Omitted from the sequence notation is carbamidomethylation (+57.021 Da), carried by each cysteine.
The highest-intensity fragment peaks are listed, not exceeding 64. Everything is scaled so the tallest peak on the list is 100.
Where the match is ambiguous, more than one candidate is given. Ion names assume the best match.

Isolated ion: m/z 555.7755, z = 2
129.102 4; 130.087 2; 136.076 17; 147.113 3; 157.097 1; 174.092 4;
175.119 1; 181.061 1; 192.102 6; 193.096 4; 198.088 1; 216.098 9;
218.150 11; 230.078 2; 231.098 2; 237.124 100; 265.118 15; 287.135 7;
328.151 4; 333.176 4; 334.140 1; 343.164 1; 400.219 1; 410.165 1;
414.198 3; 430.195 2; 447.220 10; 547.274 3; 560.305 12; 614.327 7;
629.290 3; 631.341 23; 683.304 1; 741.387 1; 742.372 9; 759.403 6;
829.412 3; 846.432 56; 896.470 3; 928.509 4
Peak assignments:
* 237.124 = a2
* 846.432 = y8
* 631.341 = y6
* 136.076 = imm(Y)
* 265.118 = b2
* 560.305 = y5
* 218.150 = y2
* 447.220 = y4
* 216.098 = internal-SQ
* 742.372 = y7-NH3
* 287.135 = internal-SQA
* 759.403 = y7
* 129.102 = y1-H2O
* 333.176 = y3
* 147.113 = y1
* 414.198 = internal-ALND
* 829.412 = y8-NH3
* 230.078 = internal-ND
* 130.087 = y1-NH3
* 430.195 = y4-NH3
* 343.164 = internal-LND
* 198.088 = internal-SQ-H2O
* 400.219 = internal-SQAL
* 741.387 = y7-H2O
* 334.140 = b3-H2O
Candidates: {"TYSQALNDAK": 0.99}
Mods: none
Formula: C47H75N13O18
Calculated monoisotopic mass: 1109.5353 Da
Intensity explained: 87%
Protein: FAS-associated factor 2 (FAF2, Q96CS3)
Position in protein: 158-167
Taxon: Homo sapiens
Precursor neutral mass: 1109.536 Da
Residues whose order the peaks leave open: T1-Y2

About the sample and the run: The analysed material came from Homo sapiens. Fragmentation technique: HCD.